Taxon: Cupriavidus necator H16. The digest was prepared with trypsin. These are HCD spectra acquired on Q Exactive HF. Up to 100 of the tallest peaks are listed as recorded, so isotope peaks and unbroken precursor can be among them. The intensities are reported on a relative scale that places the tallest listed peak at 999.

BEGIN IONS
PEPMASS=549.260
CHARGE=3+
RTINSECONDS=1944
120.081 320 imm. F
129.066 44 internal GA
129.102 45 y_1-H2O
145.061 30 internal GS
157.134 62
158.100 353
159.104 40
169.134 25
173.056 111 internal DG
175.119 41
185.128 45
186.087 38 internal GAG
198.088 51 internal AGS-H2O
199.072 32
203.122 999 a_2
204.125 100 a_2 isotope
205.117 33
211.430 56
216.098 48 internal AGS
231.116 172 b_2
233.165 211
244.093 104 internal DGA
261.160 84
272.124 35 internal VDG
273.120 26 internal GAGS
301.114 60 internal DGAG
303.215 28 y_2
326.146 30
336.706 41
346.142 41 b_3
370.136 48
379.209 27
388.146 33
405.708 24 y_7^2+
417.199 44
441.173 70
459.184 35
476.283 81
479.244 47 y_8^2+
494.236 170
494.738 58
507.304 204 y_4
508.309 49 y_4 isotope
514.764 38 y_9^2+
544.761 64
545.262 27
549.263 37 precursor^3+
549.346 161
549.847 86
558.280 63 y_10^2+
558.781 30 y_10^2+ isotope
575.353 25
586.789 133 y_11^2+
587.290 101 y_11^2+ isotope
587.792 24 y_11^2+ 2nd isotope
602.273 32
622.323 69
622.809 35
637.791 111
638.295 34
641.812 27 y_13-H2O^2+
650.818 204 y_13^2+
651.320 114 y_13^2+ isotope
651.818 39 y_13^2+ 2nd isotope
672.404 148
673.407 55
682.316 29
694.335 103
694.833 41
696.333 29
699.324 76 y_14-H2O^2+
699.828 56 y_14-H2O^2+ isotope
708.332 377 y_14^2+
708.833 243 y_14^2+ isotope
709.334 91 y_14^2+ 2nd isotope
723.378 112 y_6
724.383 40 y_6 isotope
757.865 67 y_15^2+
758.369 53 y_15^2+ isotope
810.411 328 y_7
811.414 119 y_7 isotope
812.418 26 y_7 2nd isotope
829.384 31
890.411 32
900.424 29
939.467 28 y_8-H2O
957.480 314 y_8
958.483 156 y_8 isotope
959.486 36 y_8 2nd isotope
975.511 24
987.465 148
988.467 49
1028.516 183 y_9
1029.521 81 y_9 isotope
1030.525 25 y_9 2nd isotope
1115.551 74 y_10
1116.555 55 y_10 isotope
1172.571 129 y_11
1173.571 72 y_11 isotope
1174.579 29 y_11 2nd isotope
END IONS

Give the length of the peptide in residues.
Residue count: 16.

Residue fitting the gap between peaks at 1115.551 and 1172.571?
For a gap of 57.020, the match is glycine (G), with residue mass 57.021.

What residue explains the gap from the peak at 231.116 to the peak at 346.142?
Difference 115.026, in line with aspartate (D) (residue mass 115.027).

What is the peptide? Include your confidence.
MVDGAGSAFSTDGFRK
Conf.: high, 99%
Other candidates: -

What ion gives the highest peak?
The identity of the m/z 203.122 peak is a_2: the first 2 residues (MV), charge 1+, minus CO.

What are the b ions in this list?
b2 and b3.